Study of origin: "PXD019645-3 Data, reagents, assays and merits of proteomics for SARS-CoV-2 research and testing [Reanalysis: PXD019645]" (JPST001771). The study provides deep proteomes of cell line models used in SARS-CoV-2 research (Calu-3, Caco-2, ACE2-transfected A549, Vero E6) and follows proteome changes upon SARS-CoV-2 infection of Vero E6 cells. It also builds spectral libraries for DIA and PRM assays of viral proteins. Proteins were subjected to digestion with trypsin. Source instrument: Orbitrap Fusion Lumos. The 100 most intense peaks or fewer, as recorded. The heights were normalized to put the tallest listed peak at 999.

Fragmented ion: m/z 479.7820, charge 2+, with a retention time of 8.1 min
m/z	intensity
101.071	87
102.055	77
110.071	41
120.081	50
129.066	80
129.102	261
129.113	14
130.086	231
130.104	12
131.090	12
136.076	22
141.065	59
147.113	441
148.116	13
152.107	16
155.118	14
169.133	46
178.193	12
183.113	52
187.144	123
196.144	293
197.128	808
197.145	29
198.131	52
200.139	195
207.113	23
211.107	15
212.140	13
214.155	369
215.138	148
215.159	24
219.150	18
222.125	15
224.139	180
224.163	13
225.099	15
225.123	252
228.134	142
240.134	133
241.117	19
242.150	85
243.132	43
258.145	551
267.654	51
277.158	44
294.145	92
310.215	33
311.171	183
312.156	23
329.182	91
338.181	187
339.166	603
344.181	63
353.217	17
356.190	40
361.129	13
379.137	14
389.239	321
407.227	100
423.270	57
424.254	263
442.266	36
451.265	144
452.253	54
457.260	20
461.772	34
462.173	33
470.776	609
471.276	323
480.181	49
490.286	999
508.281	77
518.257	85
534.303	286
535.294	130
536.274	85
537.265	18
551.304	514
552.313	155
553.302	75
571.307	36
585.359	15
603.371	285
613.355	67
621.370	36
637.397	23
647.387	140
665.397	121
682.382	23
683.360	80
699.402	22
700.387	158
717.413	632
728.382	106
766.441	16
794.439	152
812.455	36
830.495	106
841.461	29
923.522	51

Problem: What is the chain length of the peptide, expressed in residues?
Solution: Number of residues: 8.

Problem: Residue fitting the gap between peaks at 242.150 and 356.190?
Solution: Observed 114.040, residue mass 114.043, matched to asparagine (N).

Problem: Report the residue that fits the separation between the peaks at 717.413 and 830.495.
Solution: The peaks are 113.082 apart, matching leucine or isoleucine (L/I) with residue mass 113.084.

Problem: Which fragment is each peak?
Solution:
ion	m/z
y1	147.11
y3	389.24
y4	490.29
y5	603.37
y6	717.41
y7	830.50
b2	242.15
b3	356.19
b7	812.46
y1-H2O	129.10
y1-NH3	130.09
y2-H2O	258.15
y5-H2O	585.36
y6-H2O	699.40
y6-NH3	700.39
b2-H2O	224.14
b2-NH3	225.12
b3-H2O	338.18
b3-NH3	339.17
b4-H2O	451.27
b4-NH3	452.25
b5-NH3	553.30
b6-H2O	665.40
b7-H2O	794.44
a1	101.07
a2	214.16
parent-H2O 2+	470.78
int IT-CO	187.14
int IT-H2O	197.13
int LN-CO	200.14
int IT	215.14
int LN	228.13
int IE	243.13
int NIT-H2O	311.17
int NIT	329.18
int TIE	344.18
int LNIT	442.27
imm. E	102.06
y1-H2O iso1	130.10
y1-NH3 iso1	131.09
y1 iso1	148.12
int IT-H2O iso1	198.13
a2 iso1	215.16
parent-H2O 2+ iso1	471.28

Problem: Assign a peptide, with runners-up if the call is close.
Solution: QLNITIEK
Probability: 99%

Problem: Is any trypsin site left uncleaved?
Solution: No, none.

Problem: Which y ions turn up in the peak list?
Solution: y1, y3, y4, y5, y6 and y7.

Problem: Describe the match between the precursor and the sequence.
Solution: From the calculated m/z, 479.7820, an error of -0.1 ppm follows.

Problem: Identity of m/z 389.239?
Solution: The m/z 389.239 peak is y3, meaning the last 3 residues (IEK), charge 1+.